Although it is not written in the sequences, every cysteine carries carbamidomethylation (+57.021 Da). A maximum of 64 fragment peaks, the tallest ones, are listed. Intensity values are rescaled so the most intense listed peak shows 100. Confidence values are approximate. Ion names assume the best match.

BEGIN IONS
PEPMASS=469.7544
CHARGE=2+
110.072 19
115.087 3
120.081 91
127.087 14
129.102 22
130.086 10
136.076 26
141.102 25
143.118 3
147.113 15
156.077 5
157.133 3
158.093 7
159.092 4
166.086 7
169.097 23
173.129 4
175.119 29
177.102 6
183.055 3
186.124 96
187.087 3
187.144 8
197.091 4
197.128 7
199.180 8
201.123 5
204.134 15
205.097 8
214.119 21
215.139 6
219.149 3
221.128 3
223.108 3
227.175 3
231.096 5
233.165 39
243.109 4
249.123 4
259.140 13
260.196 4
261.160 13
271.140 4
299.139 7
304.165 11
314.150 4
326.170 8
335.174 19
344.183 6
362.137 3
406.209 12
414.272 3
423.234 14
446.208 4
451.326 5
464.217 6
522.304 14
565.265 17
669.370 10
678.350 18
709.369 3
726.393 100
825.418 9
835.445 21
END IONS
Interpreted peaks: y1 +K = 147.113; y2 +G = 204.134; y3 +M = 335.174; y4 +E = 464.217; y5 +T = 565.265; y6 +I = 678.350; y7 +F = 825.418; b2 +LF = 261.160; y1-18 = 129.102; y1-17 = 130.086; y2-18 = 186.124; y4-18 = 446.208; a2 = 233.165; int. ITE-18 = 326.170; int. ITE = 344.183; int. TEM = 362.137; F immonium = 120.081
Peptide call: LFITEMGK
Est. probability: 99%
Lower-ranked matches: none
Chemical formula: C43H71N9O12S
Mass error: -0.0 ppm
Intensity explained: 44%
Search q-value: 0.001
From protein: Uncharacterized protein LOC118274608 (LOC118274608, A0A9R0EPW5)
Location: 216-223
Species: Spodoptera frugiperda
Order not shown by the fragments: none

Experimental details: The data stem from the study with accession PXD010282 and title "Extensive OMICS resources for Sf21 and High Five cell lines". Species listed for the study: Spodoptera frugiperda and Trichoplusia ni. Sample details: strain: Sf21; material: cells; extract: tryptic peptides, high pH reversed-phase prefractionated; method: MaxQuant Andromeda peak list, HCD FTMS. Proteins were subjected to digestion with trypsin. Processing: isotope clusters collapsed and converted to charge 1; other peaks left as measured.